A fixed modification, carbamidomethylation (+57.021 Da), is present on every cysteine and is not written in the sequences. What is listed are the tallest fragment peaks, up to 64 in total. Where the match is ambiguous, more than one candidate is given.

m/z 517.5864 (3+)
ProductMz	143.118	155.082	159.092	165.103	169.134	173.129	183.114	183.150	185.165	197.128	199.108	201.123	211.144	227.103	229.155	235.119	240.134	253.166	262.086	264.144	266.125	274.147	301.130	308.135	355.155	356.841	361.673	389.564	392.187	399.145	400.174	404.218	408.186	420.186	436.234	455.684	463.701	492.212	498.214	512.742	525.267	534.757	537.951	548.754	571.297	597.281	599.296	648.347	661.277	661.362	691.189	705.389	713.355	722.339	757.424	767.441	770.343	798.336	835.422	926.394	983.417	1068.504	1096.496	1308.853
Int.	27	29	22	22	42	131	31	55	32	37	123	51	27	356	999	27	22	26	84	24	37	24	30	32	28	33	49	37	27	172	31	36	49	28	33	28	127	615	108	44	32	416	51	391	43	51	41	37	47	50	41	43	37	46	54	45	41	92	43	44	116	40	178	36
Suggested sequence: TCHVYHQGLPEPL
Estimated probability: 0.99
Mods: only the fixed ones
Molecular formula: C69H103N19O20S
Theoretical neutral mass: 1549.7347 Da
Bond coverage: 10 of 12
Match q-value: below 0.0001
Observed mass: 1549.737 Da
Fragment matches: 199.108 internal PE-CO; 211.144 y2-H2O; 227.103 internal PE; 229.155 y2; 262.086 b2; 266.125 internal HQ; 301.130 internal YH; 399.145 b3; 436.234 internal HQGL; 463.701 b7 2+; 492.212 b8 2+; 498.214 b4; 548.754 b9 2+; 597.281 b10 2+; 661.277 b5; 770.343 a6; 798.336 b6; 926.394 b7; 983.417 b8; 1068.504 a9; 1096.496 b9

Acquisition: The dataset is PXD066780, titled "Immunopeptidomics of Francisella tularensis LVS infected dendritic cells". Digestion enzyme: none used. Instrument: Q Exactive.